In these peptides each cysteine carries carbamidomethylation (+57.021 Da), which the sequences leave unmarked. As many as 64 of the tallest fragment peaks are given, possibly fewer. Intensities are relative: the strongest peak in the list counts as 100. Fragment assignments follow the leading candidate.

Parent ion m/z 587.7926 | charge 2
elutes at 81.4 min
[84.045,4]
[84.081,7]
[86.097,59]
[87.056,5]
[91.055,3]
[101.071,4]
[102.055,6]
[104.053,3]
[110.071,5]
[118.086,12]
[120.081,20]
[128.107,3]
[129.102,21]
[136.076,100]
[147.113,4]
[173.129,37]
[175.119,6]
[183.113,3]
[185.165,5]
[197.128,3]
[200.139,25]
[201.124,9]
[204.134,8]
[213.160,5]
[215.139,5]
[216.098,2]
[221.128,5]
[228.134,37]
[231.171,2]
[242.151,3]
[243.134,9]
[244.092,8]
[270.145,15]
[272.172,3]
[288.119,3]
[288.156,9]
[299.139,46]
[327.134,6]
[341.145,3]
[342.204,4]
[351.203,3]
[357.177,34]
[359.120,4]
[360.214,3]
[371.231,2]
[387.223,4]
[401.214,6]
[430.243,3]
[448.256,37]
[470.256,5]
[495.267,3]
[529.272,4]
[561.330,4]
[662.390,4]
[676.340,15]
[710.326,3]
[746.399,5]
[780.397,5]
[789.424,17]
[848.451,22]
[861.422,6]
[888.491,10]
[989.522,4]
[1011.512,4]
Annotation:
y1 +K: 147.113
y2 +G: 204.134
y3 +F: 351.203
y4 +P: 448.256
y6 +TL: 662.390
y8 +GE: 848.451
y9 +Y: 1011.512
b2 +YY: 327.134
y1-H2O: 129.102
y4-H2O: 430.243
a2: 299.139
int(TL-H2O): 197.128
int(TL): 215.139
int(GET): 288.119
Imm-E-H2O: 84.045
Imm-K-NH3: 84.081
Imm-L/I: 86.097
Imm-E: 102.055
Imm-F: 120.081
Imm-Y: 136.076
Best hit: YYGETLPFGK, 0.99
Modified residues: none | Molecular formula: C57H79N11O16 | Monoisotopic mass: 1173.5706 Da | Matched intensity: 50% | Species: Nematostella vectensis | Order not shown by the fragments: G3-E4, T5-L6

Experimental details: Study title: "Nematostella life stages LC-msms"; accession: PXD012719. The sample was prepared from Nematostella vectensis. Digestion: trypsin. Spectra were recorded on Q Exactive using HCD fragmentation.